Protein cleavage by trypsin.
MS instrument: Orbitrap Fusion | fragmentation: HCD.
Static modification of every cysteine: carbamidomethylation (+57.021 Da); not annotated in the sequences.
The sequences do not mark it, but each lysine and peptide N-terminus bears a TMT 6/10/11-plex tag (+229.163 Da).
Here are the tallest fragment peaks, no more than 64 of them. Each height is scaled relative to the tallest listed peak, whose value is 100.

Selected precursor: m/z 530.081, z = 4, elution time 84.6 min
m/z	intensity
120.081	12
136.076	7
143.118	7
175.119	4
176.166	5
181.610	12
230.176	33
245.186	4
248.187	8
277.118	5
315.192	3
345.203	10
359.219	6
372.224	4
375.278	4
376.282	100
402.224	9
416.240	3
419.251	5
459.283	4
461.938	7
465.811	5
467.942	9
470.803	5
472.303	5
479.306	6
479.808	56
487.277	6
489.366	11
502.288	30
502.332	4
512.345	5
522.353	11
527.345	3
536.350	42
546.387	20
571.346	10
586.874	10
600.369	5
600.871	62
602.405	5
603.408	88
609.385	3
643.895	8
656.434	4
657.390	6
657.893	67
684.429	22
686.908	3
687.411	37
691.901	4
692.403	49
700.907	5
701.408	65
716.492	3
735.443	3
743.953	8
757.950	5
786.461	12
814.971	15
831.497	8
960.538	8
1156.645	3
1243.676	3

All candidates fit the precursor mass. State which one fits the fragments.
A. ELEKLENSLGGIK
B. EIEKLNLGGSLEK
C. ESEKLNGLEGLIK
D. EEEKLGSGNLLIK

Selected: A, ELEKLENSLGGIK. Series b and y, matched ions: 17 for A, 5 for B, 6 for C and 5 for D.

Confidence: very high, 99%
Peak labels:
y2++ 245.186
b1 359.219
y1 376.282
y7++ 459.283
b4-H2O++ 470.803
b2 472.303
b4++ 479.808
y2 489.366
b5-H2O++ 527.345
b5++ 536.350
y3 546.387
y9-H2O++ 571.346
b6++ 600.871
y4 603.408
b7++ 657.893
b8-H2O++ 692.403
b8++ 701.408
y5 716.492
b9++ 757.950
b10++ 786.461
b11++ 814.971